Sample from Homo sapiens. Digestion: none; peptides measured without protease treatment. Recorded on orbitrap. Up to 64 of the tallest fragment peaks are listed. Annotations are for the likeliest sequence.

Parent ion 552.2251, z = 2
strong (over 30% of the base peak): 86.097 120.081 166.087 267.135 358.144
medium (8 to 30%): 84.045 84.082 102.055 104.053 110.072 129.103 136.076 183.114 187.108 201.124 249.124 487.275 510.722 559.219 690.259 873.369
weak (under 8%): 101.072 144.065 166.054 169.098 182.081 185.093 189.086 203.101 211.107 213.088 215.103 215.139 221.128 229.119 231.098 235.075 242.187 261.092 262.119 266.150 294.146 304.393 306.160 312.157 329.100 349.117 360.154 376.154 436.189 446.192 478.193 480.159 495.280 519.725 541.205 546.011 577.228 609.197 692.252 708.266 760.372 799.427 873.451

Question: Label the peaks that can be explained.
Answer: 120.081 -> F immonium, 166.087 -> y1, 267.135 -> y2, 358.144 -> b3-H2O, 102.055 -> a1, 201.124 -> a2, 84.045 -> E-H2O immonium, 690.259 -> b6-H2O, 104.053 -> M immonium, 249.124 -> y2-H2O, 559.219 -> b5-H2O, 229.119 -> b2, 349.117 -> int. M[Oxidation]SN, 213.088 -> int. ET-H2O, 211.107 -> b2-H2O, 708.266 -> b6, 235.075 -> int. M[Oxidation]S, 480.159 -> int. M[Oxidation]SNM, 231.098 -> int. ET, 261.092 -> int. ME, 577.228 -> b5, 312.157 -> b3-CH4SO, 376.154 -> b3, 203.101 -> int. ET-CO

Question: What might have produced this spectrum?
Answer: EVM[Oxidation]SNMETF
Conf.: very high

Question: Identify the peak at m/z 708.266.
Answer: The signal at m/z 708.266 is annotated b6: the first 6 residues (EVMSNM), charge 1+.

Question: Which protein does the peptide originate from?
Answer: Transcription factor SOX-10 (SOX10, P56693), residues 284 to 292.